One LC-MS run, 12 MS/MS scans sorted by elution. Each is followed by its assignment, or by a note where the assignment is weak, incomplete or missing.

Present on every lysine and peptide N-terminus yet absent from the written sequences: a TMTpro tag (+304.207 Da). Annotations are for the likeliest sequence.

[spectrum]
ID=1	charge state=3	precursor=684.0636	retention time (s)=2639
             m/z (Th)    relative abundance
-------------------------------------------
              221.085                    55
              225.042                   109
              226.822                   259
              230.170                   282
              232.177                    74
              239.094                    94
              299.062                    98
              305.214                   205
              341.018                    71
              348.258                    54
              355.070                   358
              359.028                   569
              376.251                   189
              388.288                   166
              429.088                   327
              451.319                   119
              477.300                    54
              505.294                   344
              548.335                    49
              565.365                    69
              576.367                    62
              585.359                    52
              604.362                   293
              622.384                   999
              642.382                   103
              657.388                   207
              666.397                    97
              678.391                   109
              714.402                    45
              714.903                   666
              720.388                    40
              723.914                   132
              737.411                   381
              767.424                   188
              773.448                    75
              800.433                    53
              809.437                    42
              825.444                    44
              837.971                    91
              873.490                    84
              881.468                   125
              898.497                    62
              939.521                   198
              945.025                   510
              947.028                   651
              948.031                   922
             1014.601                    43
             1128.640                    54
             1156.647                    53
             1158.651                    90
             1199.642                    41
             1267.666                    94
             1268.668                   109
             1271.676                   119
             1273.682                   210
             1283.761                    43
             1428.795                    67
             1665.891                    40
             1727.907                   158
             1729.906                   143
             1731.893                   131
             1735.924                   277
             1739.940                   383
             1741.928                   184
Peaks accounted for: 451.32 y1; 565.37 y2; 622.38 y3; 737.41 y4; 585.36 y5²⁺; 1283.76 y6; 642.38 y6²⁺; 723.91 y7²⁺; 773.45 y8²⁺; 837.97 y9²⁺; 376.25 b1; 505.29 b2; 604.36 b3; 767.42 b4; 881.47 b5; 657.39 b6²⁺; 1428.80 b7; 714.90 b7²⁺; 800.43 b9²⁺; 548.34 y2-NH3; 720.39 y4-NH3; 348.26 a1; 477.30 a2; 576.37 a3; 678.39 precursor-NH3³⁺; 825.44 internal YNKD; 305.21 intact tag
Suggested sequence: AEVYNKDGNK [confident]
Modifications: only the fixed ones
Calculated mass: 2049.1676 Da
Precursor mass error: +0.6 ppm
Bond coverage: 9 of 9

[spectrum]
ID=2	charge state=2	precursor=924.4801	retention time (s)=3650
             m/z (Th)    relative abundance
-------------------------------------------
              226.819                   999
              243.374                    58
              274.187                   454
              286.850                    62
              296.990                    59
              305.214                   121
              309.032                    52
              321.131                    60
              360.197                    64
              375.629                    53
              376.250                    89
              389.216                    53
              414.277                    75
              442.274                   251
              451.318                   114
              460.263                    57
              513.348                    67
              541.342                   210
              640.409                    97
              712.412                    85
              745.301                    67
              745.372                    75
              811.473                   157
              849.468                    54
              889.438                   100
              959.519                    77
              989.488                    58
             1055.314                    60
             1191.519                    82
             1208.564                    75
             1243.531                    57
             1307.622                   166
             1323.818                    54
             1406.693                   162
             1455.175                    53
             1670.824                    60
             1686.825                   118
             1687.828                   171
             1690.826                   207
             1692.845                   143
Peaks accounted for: 274.19 y2; 389.22 y3; 889.44 y8; 1208.56 y10; 1307.62 y11; 1406.69 y12; 442.27 b1; 541.34 b2; 640.41 b3; 959.52 b5; 1191.52 y10-NH3; 414.28 a1; 513.35 a2; 305.21 intact tag
Suggested sequence: HVVW[+3.9949]EALSNDDVR [fairly confident]
Modifications: oxidation to kynurenine on W4
Calculated mass: 1846.9498 Da
Precursor mass error: -2.3 ppm
Bond coverage: 6 of 12
Protein: Molybdopterin oxidoreductase, iron-sulfur binding subunit (hmoA, Q6MML9)
Location: 216-228

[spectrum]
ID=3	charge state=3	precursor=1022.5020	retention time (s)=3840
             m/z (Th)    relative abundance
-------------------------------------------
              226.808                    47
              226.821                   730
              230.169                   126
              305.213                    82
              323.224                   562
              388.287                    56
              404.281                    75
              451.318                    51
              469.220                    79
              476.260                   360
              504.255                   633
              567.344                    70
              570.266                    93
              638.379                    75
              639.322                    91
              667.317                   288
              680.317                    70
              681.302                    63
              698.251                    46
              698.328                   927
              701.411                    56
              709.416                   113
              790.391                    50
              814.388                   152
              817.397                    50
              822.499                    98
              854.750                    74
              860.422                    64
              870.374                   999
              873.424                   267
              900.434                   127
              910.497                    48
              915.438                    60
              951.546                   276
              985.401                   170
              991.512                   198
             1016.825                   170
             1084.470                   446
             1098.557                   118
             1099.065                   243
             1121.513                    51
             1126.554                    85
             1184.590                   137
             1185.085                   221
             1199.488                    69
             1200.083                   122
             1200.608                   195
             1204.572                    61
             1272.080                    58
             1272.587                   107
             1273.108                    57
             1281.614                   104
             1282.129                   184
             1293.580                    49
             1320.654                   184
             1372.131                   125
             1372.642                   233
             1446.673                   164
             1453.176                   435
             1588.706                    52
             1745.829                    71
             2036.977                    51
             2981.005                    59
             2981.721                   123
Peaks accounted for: 469.22 y3; 570.27 y4; 698.33 y5; 870.37 y7; 985.40 y8; 1084.47 y9; 1199.49 y10; 1745.83 y12; 873.42 y12²⁺; 404.28 b1; 1320.65 b9; 991.51 b12²⁺; 1098.56 b14²⁺; 1184.59 b16²⁺; 680.32 y5-H2O; 681.30 y5-NH3; 1016.83 precursor-NH3³⁺; 305.21 intact tag; 1099.07 b14²⁺ iso1; 1185.09 b16²⁺ iso1
Suggested sequence: VD[-18.0106]GLHYFSDNKDVDGDQTYMR [doubtful]; VDGLHYFSD[-18.0106]NKDVDGDQTYMR [doubtful]; VDGLHYFS[-18.0106]DNKDVDGDQTYMR [doubtful]
The fragments leave the site open.

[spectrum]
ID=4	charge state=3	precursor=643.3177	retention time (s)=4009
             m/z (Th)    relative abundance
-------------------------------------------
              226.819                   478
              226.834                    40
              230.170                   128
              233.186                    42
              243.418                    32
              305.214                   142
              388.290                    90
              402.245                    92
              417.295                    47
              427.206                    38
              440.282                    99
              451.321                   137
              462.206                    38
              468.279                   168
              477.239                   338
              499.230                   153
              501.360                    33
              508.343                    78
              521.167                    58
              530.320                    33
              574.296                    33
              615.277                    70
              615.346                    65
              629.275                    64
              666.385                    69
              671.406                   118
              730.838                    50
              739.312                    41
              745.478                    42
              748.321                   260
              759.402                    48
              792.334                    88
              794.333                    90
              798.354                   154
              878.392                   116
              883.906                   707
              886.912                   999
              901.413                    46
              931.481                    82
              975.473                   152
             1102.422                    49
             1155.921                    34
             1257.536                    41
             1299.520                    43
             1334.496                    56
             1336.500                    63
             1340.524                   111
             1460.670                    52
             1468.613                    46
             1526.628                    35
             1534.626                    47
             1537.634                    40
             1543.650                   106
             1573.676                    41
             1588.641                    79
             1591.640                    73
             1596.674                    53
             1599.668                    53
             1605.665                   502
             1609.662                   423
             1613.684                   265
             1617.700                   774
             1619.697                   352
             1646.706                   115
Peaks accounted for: 451.32 y1; 508.34 y2; 671.41 y3; 477.24 y5²⁺; 1460.67 y10; 730.84 y10²⁺; 468.28 b1; 615.35 b2; 975.47 b6; 1257.54 b8; 440.28 a1; 305.21 intact tag
Suggested sequence: YFGTSDMEYGK with a sodium ion in place of a proton (+21.982 Da) (unlocalised) [tentative]

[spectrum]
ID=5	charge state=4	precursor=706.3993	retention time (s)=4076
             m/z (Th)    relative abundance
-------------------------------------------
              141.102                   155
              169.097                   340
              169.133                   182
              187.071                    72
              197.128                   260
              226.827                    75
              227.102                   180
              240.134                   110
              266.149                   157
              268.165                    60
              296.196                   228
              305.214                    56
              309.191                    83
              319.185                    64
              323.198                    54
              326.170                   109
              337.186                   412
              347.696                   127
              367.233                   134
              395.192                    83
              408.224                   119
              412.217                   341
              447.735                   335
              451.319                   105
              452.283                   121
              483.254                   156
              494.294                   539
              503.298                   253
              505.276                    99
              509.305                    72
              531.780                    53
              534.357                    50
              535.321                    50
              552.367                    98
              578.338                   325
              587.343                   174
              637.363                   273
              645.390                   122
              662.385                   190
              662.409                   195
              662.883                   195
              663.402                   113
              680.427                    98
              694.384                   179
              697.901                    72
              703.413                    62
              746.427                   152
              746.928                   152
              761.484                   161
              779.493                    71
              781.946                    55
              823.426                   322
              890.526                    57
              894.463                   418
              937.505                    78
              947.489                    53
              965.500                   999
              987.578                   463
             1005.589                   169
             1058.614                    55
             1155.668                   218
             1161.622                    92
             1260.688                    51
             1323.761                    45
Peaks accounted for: nothing assigned
Suggested sequence: no reliable match

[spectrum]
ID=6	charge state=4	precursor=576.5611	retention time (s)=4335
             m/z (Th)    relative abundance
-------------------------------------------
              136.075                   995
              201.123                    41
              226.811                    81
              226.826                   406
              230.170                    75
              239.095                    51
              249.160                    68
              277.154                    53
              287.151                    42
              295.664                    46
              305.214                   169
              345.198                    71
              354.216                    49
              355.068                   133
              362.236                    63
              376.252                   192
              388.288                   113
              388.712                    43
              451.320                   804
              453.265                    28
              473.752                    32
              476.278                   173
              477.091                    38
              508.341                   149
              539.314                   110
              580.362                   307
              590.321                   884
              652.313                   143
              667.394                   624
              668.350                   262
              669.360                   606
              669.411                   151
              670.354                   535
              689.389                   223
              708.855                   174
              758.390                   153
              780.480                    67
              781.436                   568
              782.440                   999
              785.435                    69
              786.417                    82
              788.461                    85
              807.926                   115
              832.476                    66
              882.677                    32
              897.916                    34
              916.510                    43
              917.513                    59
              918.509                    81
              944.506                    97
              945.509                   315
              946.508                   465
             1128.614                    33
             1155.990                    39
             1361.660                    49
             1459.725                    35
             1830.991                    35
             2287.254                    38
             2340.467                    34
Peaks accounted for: 451.32 y1; 508.34 y2; 652.31 y9²⁺; 708.86 y10²⁺; 758.39 y11²⁺; 807.93 y12²⁺; 362.24 b1; 476.28 b2; 590.32 b3; 689.39 b4; 788.46 b5; 305.21 intact tag
Suggested sequence: GNNVVVLGTQWGDEGK with a sodium ion in place of a proton (+21.982 Da) (unlocalised) [fairly confident]

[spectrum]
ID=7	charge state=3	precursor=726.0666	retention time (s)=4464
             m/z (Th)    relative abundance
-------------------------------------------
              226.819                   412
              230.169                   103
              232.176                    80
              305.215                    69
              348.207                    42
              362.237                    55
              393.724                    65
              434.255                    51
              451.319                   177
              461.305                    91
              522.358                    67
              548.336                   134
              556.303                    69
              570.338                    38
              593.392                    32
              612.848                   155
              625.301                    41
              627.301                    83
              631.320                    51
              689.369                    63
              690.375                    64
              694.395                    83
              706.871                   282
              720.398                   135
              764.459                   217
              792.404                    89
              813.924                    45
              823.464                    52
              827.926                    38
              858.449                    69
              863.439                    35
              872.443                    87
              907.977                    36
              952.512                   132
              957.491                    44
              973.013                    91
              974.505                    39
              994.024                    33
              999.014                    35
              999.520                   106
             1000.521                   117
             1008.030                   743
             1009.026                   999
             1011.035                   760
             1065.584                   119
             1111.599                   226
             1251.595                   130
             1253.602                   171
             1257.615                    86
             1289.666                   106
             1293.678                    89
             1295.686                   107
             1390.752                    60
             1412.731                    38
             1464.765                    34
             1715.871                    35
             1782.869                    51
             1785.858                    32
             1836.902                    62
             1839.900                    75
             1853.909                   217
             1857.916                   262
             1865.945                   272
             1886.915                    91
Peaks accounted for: 451.32 y1; 522.36 y2; 593.39 y3; 764.46 y5; 1111.60 y8; 556.30 y8²⁺; 612.85 y9²⁺; 1715.87 y13; 858.45 y13²⁺; 907.98 y14²⁺; 362.24 b1; 461.31 b2; 548.34 b3; 823.46 b5; 952.51 b6; 1065.58 b7; 1412.73 b10; 1464.77 y11-NH3; 720.40 precursor-NH3³⁺; 305.22 intact tag
Suggested sequence: GVSFQELPIDGNAAK, carrying a sodium ion in place of a proton (+21.982 Da) at an undetermined site [fairly confident]

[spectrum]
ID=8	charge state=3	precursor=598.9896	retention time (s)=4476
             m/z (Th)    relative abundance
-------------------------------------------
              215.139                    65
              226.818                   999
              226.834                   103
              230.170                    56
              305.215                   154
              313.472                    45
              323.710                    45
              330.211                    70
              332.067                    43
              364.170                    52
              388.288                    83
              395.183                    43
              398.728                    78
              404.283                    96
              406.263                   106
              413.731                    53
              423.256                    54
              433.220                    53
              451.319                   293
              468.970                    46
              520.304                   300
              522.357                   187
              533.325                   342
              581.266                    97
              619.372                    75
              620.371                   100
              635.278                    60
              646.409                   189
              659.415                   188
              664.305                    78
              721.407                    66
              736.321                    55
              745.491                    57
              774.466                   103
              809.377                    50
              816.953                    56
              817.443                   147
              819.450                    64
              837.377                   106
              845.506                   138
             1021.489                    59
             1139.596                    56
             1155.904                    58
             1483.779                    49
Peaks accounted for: 433.22 y3; 635.28 y5; 736.32 y6; 837.38 y7; 1021.49 y9; 404.28 b1; 533.33 b2; 646.41 b3; 774.47 b4; 845.51 b5; 305.22 intact tag
Suggested sequence: VELQALTTSDFE[-18.0106]R [tentative]; VELQALTTSD[-18.0106]FER [doubtful]; VELQALTTS[-18.0106]DFER [doubtful]
The fragments leave the site open.

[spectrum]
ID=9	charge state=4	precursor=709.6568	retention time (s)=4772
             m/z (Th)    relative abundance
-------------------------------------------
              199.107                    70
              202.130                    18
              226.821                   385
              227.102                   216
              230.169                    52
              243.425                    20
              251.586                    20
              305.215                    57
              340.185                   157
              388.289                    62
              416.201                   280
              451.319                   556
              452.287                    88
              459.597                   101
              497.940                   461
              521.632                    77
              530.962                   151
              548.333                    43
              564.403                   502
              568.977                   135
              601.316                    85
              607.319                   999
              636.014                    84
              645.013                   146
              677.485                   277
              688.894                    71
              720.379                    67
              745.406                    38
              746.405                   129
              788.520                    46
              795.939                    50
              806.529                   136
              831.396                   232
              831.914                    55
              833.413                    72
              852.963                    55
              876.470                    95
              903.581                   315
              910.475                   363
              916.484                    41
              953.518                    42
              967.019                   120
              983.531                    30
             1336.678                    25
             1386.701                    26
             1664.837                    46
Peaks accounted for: 451.32 y1; 564.40 y2; 677.49 y3; 806.53 y4; 903.58 y5; 831.40 b4; 416.20 b4²⁺; 688.89 b6²⁺; 459.60 b6³⁺; 746.41 b7²⁺; 497.94 b7³⁺; 795.94 b8²⁺; 530.96 b8³⁺; 852.96 b9²⁺; 568.98 b9³⁺; 910.48 b10²⁺; 607.32 b10³⁺; 967.02 b11²⁺; 645.01 b11³⁺; 720.38 b13³⁺; 788.52 y4-H2O; 199.11 internal PE-CO; 227.10 internal PE; 340.19 internal LPE; 548.33 internal KD; 305.22 intact tag
Suggested sequence: EYD[-18.0106]HIKDVNDLPELLK [leaning]; E[-18.0106]YDHIKDVNDLPELLK [doubtful]
The fragments leave the site open.

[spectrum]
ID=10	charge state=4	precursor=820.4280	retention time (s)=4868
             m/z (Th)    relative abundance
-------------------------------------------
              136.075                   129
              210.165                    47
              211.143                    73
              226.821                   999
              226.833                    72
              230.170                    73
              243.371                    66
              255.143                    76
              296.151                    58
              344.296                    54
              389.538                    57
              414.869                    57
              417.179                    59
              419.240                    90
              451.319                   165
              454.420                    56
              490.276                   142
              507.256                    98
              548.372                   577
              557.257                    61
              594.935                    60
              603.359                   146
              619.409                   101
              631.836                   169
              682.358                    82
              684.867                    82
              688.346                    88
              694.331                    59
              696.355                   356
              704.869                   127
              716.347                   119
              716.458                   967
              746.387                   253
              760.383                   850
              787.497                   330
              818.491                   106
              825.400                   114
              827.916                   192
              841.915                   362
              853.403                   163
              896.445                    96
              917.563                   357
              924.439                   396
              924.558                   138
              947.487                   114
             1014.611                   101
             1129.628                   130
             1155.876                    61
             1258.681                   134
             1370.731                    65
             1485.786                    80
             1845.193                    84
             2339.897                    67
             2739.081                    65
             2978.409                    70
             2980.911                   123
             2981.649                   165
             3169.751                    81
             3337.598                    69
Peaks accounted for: 419.24 y3; 490.28 y4; 603.36 y5; 1014.61 y9; 1129.63 y10; 1258.68 y11; 631.84 b7²⁺; 696.36 b8²⁺; 760.38 b9²⁺; 507.26 b9³⁺; 841.92 b10²⁺; 255.14 y2-NH3; 684.87 y12-H2O²⁺; 136.08 Imm-Y
Suggested sequence: RYHQMLEEQYPLQEN[+0.9840]GQILLAFPR [fairly confident]
Modifications: deamidation on N15
Calculated mass: 3277.6879 Da
Precursor mass error: -1.5 ppm
Bond coverage: 10 of 23

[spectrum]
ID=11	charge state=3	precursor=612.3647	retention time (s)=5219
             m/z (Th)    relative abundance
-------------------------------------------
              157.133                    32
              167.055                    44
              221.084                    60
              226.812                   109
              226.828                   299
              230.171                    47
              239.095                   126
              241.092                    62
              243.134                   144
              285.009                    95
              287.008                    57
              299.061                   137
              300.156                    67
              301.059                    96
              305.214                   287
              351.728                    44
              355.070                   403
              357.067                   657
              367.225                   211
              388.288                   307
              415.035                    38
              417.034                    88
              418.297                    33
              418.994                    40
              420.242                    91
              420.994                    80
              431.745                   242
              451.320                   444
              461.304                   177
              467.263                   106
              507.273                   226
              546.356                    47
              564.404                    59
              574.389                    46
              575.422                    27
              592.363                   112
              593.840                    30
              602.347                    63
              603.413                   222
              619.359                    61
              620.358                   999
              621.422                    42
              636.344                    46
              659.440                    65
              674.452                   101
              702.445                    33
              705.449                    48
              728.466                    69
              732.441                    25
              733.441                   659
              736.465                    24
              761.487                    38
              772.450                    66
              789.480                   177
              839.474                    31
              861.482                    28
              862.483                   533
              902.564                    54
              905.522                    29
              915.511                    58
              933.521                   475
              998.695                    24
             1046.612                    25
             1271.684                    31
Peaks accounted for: 451.32 y1; 564.40 y2; 621.42 y3; 789.48 y5; 902.56 y6; 420.24 b1; 507.27 b2; 620.36 b3; 733.44 b4; 862.48 b5; 933.52 b6; 1046.61 b7; 1271.68 b10; 603.41 y3-H2O; 674.45 y4-H2O; 772.45 y5-NH3; 602.35 b3-H2O; 915.51 b6-H2O; 592.36 a3; 705.45 a4; 905.52 a6; 243.13 internal LE; 305.21 intact tag
Suggested sequence: DSILEAID[-18.0106]AGIK [tentative]

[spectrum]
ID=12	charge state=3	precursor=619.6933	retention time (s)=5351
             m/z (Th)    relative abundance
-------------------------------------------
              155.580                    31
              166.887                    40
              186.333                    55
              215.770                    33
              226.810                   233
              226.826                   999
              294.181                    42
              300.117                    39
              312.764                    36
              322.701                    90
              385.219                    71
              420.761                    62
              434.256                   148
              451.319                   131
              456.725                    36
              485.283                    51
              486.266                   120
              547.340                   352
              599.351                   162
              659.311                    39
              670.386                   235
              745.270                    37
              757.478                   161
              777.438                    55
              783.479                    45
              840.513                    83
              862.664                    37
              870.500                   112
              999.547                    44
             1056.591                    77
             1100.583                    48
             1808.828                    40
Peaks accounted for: 385.22 y3; 486.27 y4; 599.35 y5; 670.39 y6; 870.50 y8; 999.55 y9; 1100.58 y10; 434.26 b1; 547.34 b2; 757.48 b4; 840.51 b5-H2O; 1056.59 b7-H2O
Suggested sequence: ELPLTESLALTID[-18.0106]R [leaning]

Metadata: Proteolysis was carried out with trypsin. Instrument for these spectra: Orbitrap Fusion Lumos.